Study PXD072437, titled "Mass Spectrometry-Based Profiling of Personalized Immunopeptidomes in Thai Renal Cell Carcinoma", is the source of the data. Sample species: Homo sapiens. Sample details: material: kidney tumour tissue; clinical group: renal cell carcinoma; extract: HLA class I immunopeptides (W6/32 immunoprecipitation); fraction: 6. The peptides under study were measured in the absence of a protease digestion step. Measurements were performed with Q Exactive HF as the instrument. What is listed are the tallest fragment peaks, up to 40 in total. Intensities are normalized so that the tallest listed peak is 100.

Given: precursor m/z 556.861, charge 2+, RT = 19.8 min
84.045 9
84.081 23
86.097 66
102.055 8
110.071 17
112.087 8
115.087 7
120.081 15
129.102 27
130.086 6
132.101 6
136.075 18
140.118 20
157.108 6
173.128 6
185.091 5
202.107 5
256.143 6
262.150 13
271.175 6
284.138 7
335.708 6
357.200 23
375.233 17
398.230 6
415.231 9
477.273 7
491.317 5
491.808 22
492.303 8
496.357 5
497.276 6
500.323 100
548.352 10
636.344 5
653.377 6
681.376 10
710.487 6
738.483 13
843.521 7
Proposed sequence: unknown
Measured neutral mass: 1111.707 Da